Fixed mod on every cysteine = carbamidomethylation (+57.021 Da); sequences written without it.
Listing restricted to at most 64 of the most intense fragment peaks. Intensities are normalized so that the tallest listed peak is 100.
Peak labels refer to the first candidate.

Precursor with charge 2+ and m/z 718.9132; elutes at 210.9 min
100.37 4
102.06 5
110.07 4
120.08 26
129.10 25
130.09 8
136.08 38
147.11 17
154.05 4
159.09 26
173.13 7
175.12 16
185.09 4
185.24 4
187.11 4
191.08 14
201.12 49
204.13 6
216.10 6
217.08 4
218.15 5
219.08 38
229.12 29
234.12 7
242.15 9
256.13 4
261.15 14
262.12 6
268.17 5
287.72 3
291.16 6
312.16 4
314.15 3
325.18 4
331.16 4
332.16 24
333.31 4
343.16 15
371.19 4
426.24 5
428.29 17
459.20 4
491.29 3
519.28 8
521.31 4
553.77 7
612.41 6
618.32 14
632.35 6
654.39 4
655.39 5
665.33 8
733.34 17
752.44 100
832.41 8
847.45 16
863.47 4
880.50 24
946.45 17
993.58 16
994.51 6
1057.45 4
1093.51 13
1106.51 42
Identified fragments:
175.12  y1 +R
655.39  y6
752.44  y7 +P
880.50  y8 +Q
993.58  y9 +L
331.16  b4
863.47  y8-17
185.09  b2-18
256.13  b3-18
426.24  b5-18
242.15  int AGL
268.17  int PLG
Best match: TTAGLLQPPLGNVR, 0.90
Formula: C63H109N19O19; Error: -2.0 ppm; Matched intensity: 24%; Backbone bonds with an ion: 6 of 13; Source protein: Uncharacterized protein (TRIADDRAFT_23113, B3RSZ3); Order taken from the database: T1-G4, P9-V13

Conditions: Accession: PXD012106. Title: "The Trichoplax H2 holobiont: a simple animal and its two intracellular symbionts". The analysed material came from Trichoplax sp. H2. FASP digestion of pooled Trichoplax (10 or 30 animals), 0.8-3 ug peptide, nanoLC 75 cm C18 column with 460 min gradient, Q Exactive Plus. Sample details: material: whole animals. Protease for the digest: trypsin. Frag. method: HCD.